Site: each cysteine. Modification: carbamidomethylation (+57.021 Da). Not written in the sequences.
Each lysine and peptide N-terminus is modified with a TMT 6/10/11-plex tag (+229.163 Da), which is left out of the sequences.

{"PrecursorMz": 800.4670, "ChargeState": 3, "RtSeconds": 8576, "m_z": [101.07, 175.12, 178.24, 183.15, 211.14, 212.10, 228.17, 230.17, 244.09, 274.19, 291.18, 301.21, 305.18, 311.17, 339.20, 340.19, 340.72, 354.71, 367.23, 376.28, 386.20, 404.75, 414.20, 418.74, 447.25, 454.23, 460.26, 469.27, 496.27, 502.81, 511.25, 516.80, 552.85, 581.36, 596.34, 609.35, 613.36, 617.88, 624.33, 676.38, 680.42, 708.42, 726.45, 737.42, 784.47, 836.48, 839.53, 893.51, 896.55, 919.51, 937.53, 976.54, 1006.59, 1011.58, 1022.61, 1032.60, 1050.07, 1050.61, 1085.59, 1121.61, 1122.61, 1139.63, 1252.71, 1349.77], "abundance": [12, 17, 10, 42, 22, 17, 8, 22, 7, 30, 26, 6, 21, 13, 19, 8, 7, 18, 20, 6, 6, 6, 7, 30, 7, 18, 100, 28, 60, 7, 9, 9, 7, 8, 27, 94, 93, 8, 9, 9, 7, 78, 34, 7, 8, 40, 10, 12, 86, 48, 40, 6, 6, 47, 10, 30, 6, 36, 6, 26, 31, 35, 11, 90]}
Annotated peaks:
imm(Q) 101.07
y1 175.12
LP-CO internal 183.15
LP internal 211.14
tag ion 230.17
QD internal 244.09
y2 274.19
b3++ 305.18
PLQ internal 339.20
PLE internal 340.19
b4++ 354.71
b1 367.23
y3-NH3 386.20
LQDG internal 414.20
b5++ 418.74
PLQD internal 454.23
b6-H2O++ 460.26
b6++ 469.27
b2 496.27
PLQDG internal 511.25
b7-H2O++ 516.80
a3 581.36
y5-NH3 596.34
b3 609.35
y5 613.36
PLQDGL internal 624.33
a4 680.42
b4 708.42
y6 726.45
b5 836.48
y7 839.53
y8 896.55
b6-H2O 919.51
b6 937.53
y9 1011.58
a7 1022.61
b7-H2O 1032.60
b7 1050.61
y10-NH3 1122.61
y10 1139.63
y11 1252.71
y12 1349.77
Match: HEIVQTLPLQDGLIPLEVR
Assignment confidence: very high, 99%
Elemental formula: C106[13C]4H184N27[15N]O31 | Intensity explained: 86% | Stretches of unproven order: P15-E17

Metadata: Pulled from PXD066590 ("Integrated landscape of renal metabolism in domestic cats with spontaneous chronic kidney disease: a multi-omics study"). The biological source of the sample is Felis catus. Recorded for this sample: material: kidney cortex. The enzyme used for digestion was trypsin. MS used: Orbitrap Fusion Lumos.